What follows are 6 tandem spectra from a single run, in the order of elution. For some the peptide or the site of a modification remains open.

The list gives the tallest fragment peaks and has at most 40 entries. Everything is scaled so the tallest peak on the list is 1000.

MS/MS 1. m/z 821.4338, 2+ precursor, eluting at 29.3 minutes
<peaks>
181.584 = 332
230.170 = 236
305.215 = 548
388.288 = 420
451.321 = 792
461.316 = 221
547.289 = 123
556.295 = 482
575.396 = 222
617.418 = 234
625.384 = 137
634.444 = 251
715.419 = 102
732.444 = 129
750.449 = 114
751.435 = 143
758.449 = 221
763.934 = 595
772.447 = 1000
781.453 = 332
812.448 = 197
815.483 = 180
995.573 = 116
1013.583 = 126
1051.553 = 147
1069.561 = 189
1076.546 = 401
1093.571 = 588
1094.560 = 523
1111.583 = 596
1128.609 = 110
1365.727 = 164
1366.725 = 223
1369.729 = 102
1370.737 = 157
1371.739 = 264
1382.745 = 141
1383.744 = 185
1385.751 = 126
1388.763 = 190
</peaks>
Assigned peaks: 305.215 cleaved tag, 451.321 y1, 461.316 b1, 547.289 b6-H3PO4++, 617.418 b2, 715.419 b3-NH3, 732.444 b3, 772.447 precursor-H3PO4++, 812.448 y4-H3PO4, 815.483 b4-H3PO4, 1093.571 b6-H3PO4
Candidate: [TMTpro]-RRDT[Phospho]YDK[TMTpro]
Probability correct: 0.98
Molecular formula: C55[13C]14H115N16[15N]4O23P
Mass error: -0.1 ppm
Backbone bonds with an ion: 4 of 6
Organism: Plasmodium falciparum

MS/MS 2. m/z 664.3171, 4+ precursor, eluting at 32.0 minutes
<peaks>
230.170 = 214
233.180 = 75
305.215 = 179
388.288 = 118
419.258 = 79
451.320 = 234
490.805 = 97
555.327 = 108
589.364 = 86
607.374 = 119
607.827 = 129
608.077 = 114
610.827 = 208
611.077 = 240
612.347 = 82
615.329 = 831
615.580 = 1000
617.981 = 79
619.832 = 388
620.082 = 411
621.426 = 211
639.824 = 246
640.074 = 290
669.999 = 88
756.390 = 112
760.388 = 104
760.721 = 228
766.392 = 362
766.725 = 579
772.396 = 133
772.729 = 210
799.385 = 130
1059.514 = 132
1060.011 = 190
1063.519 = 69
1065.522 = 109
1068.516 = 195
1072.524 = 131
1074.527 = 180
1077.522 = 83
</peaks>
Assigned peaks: 305.215 cleaved tag, 419.258 b1, 451.320 y1, 490.805 b3++, 555.327 b4++, 607.374 y3-H3PO4, 612.347 b5++, 639.824 precursor-H3PO4++++, 640.074 precursor-H3PO4++++ iso1, 756.390 b7++
Candidate: [TMTpro]-NK[TMTpro]EENC[Carbamidomethyl]QS[Phospho]RDSS[Phospho]K[TMTpro]
Probability correct: 0.60
Runners-up: [TMTpro]-NK[TMTpro]EENC[Carbamidomethyl]QS[Phospho]RDS[Phospho]SK[TMTpro] 0.25; [TMTpro]-NK[TMTpro]EENC[Carbamidomethyl]QSRDS[Phospho]S[Phospho]K[TMTpro] 0.05
Organism: Plasmodium falciparum

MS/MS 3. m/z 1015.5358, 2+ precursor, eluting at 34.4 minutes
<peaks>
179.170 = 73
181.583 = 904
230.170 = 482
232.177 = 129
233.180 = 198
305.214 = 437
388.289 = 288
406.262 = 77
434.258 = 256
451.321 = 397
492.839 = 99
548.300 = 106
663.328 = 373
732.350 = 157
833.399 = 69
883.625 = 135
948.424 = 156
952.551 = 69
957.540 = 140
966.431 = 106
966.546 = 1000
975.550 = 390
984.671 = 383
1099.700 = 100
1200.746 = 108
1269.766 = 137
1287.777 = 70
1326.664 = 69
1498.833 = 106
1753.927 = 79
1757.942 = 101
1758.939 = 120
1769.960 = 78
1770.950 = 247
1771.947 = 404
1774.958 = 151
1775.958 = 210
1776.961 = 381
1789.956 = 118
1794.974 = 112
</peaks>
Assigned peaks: 305.214 cleaved tag, 406.262 a1, 434.258 b1, 451.321 y1, 548.300 b2, 663.328 b3, 732.350 b4-H3PO4, 833.399 b5-H3PO4, 883.625 y2, 948.424 b6-H3PO4, 966.546 precursor-H3PO4++, 984.671 y3, 1099.700 y4, 1200.746 y5, 1269.766 y6-H3PO4, 1498.833 y8-H3PO4
Candidate: [TMTpro]-ENDS[Phospho]TDTK[TMTpro]K[TMTpro]
Probability correct: 0.95
Molecular formula: C64[13C]21H144N15[15N]6O32P
Mass error: +1.0 ppm
Backbone bonds with an ion: 8 of 8
Organism: Plasmodium falciparum

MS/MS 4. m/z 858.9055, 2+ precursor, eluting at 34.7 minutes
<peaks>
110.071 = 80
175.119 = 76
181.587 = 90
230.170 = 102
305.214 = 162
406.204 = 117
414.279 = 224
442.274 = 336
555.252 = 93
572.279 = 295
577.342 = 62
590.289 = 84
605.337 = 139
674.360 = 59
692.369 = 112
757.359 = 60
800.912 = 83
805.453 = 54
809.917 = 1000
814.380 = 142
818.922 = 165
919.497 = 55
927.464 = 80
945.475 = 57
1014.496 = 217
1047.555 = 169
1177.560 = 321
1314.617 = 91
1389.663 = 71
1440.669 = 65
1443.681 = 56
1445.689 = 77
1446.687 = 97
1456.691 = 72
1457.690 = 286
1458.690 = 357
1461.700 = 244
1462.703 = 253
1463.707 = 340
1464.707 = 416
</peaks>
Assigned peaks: 110.071 immonium H, 175.119 y1, 305.214 cleaved tag, 406.204 y4, 414.279 a1, 442.274 b1, 572.279 y6-H3PO4, 577.342 a2, 605.337 b2, 674.360 b3-H2O, 692.369 b3, 757.359 y8-H3PO4, 805.453 b4, 809.917 precursor-H3PO4++, 814.380 y9-H3PO4, 919.497 b6, 927.464 y10-H3PO4, 1014.496 y11-H3PO4, 1047.555 b7, 1177.560 y12-H3PO4
Candidate: [TMTpro]-HYSLGGQPS[Phospho]SSGR
Probability correct: 0.85
Runners-up: [TMTpro]-HYSLGGQPSS[Phospho]SGR 0.05; [TMTpro]-HYSLGGQPSSS[Phospho]GR 0.05
Molecular formula: C63[13C]7H111N20[15N]2O26P
Mass error: +0.7 ppm
Backbone bonds with an ion: 8 of 12
Organism: Plasmodium falciparum

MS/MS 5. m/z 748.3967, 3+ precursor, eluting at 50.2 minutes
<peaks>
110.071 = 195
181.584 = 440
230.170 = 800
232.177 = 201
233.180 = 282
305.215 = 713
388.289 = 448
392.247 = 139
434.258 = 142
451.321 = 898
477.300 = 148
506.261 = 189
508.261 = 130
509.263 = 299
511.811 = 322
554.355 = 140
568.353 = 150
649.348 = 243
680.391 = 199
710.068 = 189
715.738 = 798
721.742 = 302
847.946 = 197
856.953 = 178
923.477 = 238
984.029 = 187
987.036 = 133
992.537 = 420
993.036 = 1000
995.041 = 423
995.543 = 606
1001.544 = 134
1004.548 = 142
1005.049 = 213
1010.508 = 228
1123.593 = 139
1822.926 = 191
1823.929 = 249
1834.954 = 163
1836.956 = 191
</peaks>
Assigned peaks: 305.215 cleaved tag, 392.247 b1, 451.321 y1, 477.300 b3++, 511.811 b4-H3PO4++, 568.353 b5-H3PO4++, 680.391 y3, 715.738 precursor-H3PO4+++, 847.946 b11-H3PO4++, 923.477 y6, 1010.508 y7, 1123.593 y8
Candidate: [TMTpro]-SK[TMTpro]ES[Phospho]LSGGENDK[TMTpro]
Probability correct: 0.99
Molecular formula: C73[13C]21H159N18[15N]6O35P
Mass error: +0.8 ppm
Backbone bonds with an ion: 7 of 11

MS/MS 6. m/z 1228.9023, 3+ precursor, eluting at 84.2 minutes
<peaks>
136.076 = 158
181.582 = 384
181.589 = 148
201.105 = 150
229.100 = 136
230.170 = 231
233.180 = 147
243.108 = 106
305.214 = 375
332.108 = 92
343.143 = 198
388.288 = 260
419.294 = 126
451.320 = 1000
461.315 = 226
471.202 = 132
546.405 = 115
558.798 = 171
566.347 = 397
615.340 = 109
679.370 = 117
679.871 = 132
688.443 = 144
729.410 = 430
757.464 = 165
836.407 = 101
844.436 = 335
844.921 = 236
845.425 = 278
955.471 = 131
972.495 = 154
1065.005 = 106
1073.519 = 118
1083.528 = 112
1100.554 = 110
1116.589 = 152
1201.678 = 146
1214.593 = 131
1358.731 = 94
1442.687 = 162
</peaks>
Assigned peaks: 136.076 immonium Y, 201.105 internal-PM-CO, 229.100 internal-PM, 243.108 internal-NQ, 305.214 cleaved tag, 332.108 internal-SED, 343.143 internal-PMN, 451.320 y1, 461.315 b1, 471.202 internal-PMNQ, 546.405 a2, 558.798 b7-H3PO4++, 566.347 y2, 615.340 b8-H3PO4++, 679.370 b9-H3PO4++, 679.871 b9-H3PO4++ iso1, 688.443 b3, 729.410 y3, 757.464 b4-H3PO4, 844.436 y4, 844.921 b12-H3PO4++, 845.425 b12-H3PO4++ iso1, 955.471 y5-NH3, 972.495 y5, 1083.528 y6-NH3, 1100.554 y6, 1116.589 b7-H3PO4, 1214.593 y7, 1442.687 y9
Candidate: [TMTpro]-RINS[Phospho]MNNLQSEDLNNDPMNQQDYDK[TMTpro]
Probability correct: 0.99
Molecular formula: C136[13C]14H241N40[15N]4O57PS2
Mass error: +0.2 ppm
Backbone bonds with an ion: 10 of 24
Organism: Plasmodium falciparum

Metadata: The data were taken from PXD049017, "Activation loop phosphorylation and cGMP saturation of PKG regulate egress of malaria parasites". Organism(s): Plasmodium falciparum 3D7. The study examines how stimulation loop phosphorylation (T695) and cGMP binding regulate the Plasmodium falciparum cGMP-dependent protein kinase PKG during egress. Schizonts from a PKG-GFP control line and rapamycin-treated T695A and T695E mutant lines were synchronised with compound 2, released for 15 minutes, and profiled by TMTpro 18-plex phosphoproteomics. All conditions are mixed in each run. Sample conditions: strain: 3D7; material: schizonts; treatment: compound 2 for 2 h then washout for 15 min; extract: phosphopeptides (SMOAC TiO2 and Fe-NTA), high pH reversed-phase fraction; tmt mix: PKG-GFP control, pkg T695A and pkg T695E lines (rapamycin treated), 3 biological x 2 technical replicates; fraction: 4. Digestion was done with trypsin. Acquired on Orbitrap Eclipse with HCD.